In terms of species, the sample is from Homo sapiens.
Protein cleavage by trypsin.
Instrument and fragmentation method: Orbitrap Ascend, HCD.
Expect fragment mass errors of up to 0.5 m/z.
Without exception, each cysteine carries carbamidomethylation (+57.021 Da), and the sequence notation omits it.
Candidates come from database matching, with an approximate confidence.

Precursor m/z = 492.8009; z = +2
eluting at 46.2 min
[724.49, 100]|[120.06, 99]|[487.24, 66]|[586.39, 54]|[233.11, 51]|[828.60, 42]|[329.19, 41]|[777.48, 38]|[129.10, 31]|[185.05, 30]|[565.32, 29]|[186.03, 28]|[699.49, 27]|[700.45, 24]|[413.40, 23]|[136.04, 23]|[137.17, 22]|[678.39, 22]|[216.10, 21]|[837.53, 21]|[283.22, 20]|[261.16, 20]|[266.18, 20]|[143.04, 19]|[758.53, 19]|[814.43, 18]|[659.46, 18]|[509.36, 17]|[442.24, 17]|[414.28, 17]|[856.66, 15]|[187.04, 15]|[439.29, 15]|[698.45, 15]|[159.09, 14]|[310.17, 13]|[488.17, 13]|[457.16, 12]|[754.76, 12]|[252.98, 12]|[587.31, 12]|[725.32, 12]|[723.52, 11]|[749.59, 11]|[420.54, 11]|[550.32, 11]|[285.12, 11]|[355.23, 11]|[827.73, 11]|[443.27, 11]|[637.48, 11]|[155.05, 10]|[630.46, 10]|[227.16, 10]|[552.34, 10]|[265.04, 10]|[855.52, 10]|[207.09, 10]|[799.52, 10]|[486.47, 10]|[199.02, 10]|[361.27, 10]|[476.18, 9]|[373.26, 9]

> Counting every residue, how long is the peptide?
The peptide has 8 residues.

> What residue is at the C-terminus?
Lysine (K)

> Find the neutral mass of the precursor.
It comes to 983.587 Da, via (m/z − 1.00728) × 2.

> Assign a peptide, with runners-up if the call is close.
1) FLSQLIQK(+8), probability 0.99

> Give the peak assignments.
155.05 is y1, 233.11 is a2, 261.16 is b2, 266.18 is y2-NH3, 283.22 is y2, 476.18 is b4, 509.36 is y4, 637.48 is y5, 724.49 is y6, 725.32 is y6 M+1, 837.53 is y7

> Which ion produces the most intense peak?
Assignment for m/z 724.49: y6, i.e. the last 6 residues (SQLIQK), charge 1+.

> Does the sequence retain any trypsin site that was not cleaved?
None present.

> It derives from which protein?
RNA helicase aquarius (AQR, O60306), residues 221 to 228.